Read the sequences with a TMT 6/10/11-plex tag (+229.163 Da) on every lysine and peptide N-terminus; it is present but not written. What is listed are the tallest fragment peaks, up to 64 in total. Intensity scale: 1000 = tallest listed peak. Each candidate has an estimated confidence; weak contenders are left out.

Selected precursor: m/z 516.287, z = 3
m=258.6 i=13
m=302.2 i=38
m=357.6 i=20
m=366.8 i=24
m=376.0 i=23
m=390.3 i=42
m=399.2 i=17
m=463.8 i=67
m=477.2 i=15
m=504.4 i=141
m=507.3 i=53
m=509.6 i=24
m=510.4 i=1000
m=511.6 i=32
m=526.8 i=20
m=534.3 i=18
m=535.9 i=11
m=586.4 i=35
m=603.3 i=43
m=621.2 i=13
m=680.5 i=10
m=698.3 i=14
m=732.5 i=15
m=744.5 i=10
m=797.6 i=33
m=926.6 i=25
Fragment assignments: prec-H2O+++ (510.4) | b(6)++ (463.8) | b(7)++ (507.3) | y(4)-H2O (603.3) | b(5)-H2O++ (390.3) | b(9)++ (586.4) | b(5) (797.6) | b(6) (926.6) | y(5)-H2O++ (366.8)
Suggested sequence: SFFSVESGTK, probability 0.99
Mods: only the fixed ones; Calculated mass: 1545.8445 Da; Share of listed intensity explained: 75%; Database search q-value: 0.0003; Protein: Zinc finger protein 638 (ZNF638, Q14966); Protein positions: 283-292; Precursor neutral mass: 1545.839 Da; Order not shown by the fragments: S1-V5, G8-T9

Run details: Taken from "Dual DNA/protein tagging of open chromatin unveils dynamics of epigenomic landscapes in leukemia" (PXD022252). Source organism: Homo sapiens. Sample conditions: material: nuclear lysate; extract: streptavidin enrichment of biotin-tagged chromatin proteins. The sample was digested using trypsin. The instrument in this experiment was LTQ Orbitrap; ions were fragmented by CID. The fragment scans are low resolution (about ±0.5 m/z).